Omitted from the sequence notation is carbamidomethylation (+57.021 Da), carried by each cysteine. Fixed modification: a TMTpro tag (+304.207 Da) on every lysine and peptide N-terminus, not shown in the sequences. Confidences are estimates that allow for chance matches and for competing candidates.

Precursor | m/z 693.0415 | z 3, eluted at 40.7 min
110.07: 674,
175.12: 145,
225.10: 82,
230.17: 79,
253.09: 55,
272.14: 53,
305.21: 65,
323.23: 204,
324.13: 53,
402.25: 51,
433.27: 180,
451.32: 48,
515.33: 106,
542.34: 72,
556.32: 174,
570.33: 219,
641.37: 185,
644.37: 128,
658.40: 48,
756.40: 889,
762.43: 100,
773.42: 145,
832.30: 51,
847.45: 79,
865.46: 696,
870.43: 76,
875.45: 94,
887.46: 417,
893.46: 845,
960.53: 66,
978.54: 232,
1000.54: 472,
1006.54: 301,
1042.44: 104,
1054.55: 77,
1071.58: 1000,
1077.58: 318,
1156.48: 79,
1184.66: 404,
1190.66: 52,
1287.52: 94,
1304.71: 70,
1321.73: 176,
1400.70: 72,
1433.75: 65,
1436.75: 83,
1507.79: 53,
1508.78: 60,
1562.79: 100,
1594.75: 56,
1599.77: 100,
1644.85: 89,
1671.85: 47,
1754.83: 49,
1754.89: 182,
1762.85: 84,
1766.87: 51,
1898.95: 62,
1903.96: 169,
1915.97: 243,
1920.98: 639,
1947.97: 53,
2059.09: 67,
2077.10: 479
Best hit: QHADHLALNEEIINR [0.99]
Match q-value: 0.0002; From protein: Microtubule-actin cross-linking factor 1 (Macf1, D3ZHV2); Taxon: Rattus norvegicus; Measured neutral mass: 2076.103 Da
Fragment matches: 1071.58 is y9, 756.40 is b4, 893.46 is b5, 865.46 is a5, 110.07 is H immonium, 2077.10 is precursor, 1000.54 is y8, 887.46 is y7, 1184.66 is y10, 1077.58 is b7, 1006.54 is b6, 978.54 is a6, 570.33 is b2, 641.37 is b3, 433.27 is b1, 1321.73 is y11, 773.42 is y6, 175.12 is y1, 644.37 is y5, 515.33 is y4, 1562.79 is b11, 875.45 is b5-H2O, 1644.85 is y14, 1436.75 is y12, 225.10 is int DH-CO, 1054.55 is y9-NH3, 870.43 is y7-NH3, 542.34 is a2, 1304.71 is b9, 1433.75 is b10, 305.21 is whole tag, 1508.78 is y13 13C, 253.09 is int DH, 272.14 is y2-NH3, 1507.79 is y13, 324.13 is int HAD, 1190.66 is b8, 402.25 is y3

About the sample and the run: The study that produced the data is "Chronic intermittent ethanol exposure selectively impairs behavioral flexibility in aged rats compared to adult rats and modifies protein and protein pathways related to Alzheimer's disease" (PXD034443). Material from Rattus norvegicus was analysed. The sample: material: hippocampus; time: young adult (8 weeks old at start); tmt mix: ethanol gavage and water gavage rats; fraction: 14. Proteins were subjected to digestion with trypsin. Note that the instrument was Q Exactive HF.